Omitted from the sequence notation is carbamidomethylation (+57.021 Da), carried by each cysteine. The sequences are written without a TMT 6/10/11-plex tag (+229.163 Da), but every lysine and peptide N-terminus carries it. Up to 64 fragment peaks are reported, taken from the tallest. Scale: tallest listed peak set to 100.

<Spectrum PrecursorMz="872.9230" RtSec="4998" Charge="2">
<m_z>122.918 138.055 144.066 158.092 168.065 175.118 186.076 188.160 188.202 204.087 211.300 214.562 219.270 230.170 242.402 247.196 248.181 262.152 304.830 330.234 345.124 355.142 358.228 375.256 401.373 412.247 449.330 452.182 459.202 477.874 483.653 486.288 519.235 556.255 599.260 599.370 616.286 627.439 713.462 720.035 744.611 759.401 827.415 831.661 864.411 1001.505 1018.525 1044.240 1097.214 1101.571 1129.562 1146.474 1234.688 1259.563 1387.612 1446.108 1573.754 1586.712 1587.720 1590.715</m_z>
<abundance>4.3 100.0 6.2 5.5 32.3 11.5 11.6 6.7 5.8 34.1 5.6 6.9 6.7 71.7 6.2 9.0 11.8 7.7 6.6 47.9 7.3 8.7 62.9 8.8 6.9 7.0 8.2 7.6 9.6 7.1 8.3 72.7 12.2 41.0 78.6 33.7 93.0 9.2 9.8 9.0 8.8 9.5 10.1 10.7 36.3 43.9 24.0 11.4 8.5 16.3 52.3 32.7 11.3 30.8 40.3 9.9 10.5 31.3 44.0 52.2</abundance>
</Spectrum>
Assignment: QQICNQQPPCSR
Confidence in the match: 99%
Alternatives: none
Molecular formula: C67[13C]4H118N23[15N]O23S2
Monoisotopic mass: 1743.8348 Da
Mass error: -1.9 ppm
Matched intensity: 56%
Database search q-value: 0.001
From protein: Zinc finger CCCH-type antiviral protein 1 (ZC3HAV1, Q7Z2W4)
Location: 159-170
Precursor neutral mass: 1743.831 Da
Stretches of unproven order: N5-Q6, P9-C10
Annotated peaks: 175.118: y1, 262.152: y2, 519.235: y4, 616.286: y5, 1146.474: y9, 1259.563: y10, 1387.612: y11, 358.228: b1, 486.288: b2, 599.370: b3, 759.401: b4, 1001.505: b6, 1129.562: b7, 158.092: y1-NH3, 599.260: y5-NH3, 330.234: a1, 1101.571: a7, 864.411: prec-NH3^2, 345.124: int PCS, 355.142: int PPC, 230.170: tag ion

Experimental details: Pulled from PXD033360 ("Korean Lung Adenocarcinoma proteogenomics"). In terms of species, the sample is from Homo sapiens. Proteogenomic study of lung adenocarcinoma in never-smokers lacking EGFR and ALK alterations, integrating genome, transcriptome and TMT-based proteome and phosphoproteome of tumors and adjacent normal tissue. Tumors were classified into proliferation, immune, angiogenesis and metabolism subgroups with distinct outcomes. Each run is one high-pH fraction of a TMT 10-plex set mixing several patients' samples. Conditions of this sample: material: lung tissue; clinical group: never-smoker lung adenocarcinoma without EGFR or ALK alteration; extract: tryptic peptides, high-pH reversed-phase fraction, global proteome; fraction: 1. Digestion protease: trypsin. The instrument was Q Exactive, and the fragmentation method was HCD.